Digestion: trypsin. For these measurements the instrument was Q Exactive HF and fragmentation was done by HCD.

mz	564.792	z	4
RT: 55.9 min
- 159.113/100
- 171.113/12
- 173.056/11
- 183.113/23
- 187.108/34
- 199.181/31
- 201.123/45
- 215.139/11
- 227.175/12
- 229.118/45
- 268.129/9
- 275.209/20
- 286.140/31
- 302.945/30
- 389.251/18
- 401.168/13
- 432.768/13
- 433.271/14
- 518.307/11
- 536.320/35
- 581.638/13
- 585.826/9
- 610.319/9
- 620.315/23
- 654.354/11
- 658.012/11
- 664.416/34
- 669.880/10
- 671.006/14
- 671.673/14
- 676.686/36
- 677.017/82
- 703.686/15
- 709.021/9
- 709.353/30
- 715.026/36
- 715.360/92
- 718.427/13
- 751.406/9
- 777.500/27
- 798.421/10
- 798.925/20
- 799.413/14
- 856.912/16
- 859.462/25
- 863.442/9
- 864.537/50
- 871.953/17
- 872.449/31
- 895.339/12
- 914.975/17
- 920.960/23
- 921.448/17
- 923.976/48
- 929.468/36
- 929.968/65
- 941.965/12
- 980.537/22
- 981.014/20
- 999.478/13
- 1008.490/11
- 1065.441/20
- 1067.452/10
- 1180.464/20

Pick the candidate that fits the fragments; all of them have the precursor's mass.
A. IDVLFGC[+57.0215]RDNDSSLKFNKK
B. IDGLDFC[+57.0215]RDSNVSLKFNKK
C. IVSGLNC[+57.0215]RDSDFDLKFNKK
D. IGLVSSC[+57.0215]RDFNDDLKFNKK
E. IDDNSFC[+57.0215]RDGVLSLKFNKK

B; IDGLDFC[+57.0215]RDSNVSLKFNKK. Matched ions (b and y): 10 for A, 15 for B, 6 for C, 7 for D and 11 for E.

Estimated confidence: 99%
Interpreted peaks:
  201.123 a2
  229.118 b2
  268.129 b3-H2O
  275.209 y2
  286.140 b3
  389.251 y3
  401.168 DGLD internal
  432.768 y7(2+)
  433.271 y7(2+) 13C
  518.307 y4-H2O
  536.320 y4
  581.638 y14(3+)
  664.416 y5
  676.686 y17(3+)
  677.017 y17(3+) 13C
  715.026 y18(3+)
  715.360 y18(3+) 13C
  777.500 y6
  798.421 y13(2+)
  863.442 y14-NH3(2+)
  864.537 y7
  871.953 y14(2+)
  872.449 y14(2+) 13C
  920.960 y15-NH3(2+)
  929.468 y15(2+)
  929.968 y15(2+) 13C